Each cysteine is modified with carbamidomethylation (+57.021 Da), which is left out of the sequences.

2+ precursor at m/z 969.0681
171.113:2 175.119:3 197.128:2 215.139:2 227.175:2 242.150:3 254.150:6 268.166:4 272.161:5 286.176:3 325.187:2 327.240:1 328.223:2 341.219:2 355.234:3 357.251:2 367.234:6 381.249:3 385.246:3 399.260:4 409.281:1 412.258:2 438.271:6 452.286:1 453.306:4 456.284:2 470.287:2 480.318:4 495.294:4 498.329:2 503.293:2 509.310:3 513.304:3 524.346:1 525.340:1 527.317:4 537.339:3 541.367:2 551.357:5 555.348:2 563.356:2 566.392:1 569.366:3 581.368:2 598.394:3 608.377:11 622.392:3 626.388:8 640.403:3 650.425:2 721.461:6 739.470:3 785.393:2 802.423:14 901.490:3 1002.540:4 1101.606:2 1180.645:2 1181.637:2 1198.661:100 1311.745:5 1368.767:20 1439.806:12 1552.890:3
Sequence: VATLLAGLPVTVPAMTINR, 99%
Modified residues: none
Calculated monoisotopic mass: 1936.1180 Da
Bonds covered: 13 of 18
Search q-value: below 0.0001
Protein match: acetyl-CoA C-acyltransferase (MXAN_5135, Q1D234)
Residues: 81-99
Organism: Myxococcus xanthus
Fragment annotation:
- b2, 171.11
- y1, 175.12
- internal-PV, 197.13
- internal-TL, 215.14
- internal-LL, 227.18
- internal-LAG, 242.15
- b3-H2O, 254.15
- internal-GLP, 268.17
- b3, 272.16
- internal-ATL, 286.18
- internal-TLL, 328.22
- internal-LLAG, 355.23
- a4, 357.25
- b4-H2O, 367.23
- b4, 385.25
- internal-ATLL, 399.26
- b5-H2O, 480.32
- b5, 498.33
- y4, 503.29
- b6-H2O, 551.36
- b6, 569.37
- a7, 598.39
- b7-H2O, 608.38
- b7, 626.39
- b8-H2O, 721.46
- b8, 739.47
- y7-NH3, 785.39
- y7, 802.42
- y8, 901.49
- y9, 1002.54
- y10, 1101.61
- y11-H2O, 1180.65
- y11-NH3, 1181.64
- y11, 1198.66
- y12, 1311.75
- y13, 1368.77
- y14, 1439.81
- y15, 1552.89

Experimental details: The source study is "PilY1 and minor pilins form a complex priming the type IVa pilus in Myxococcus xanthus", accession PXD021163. Derived from Myxococcus xanthus DK 1622. The sample: strain: DK1622 derivative. Proteins were cut into peptides with trypsin. Recorded on Q Exactive.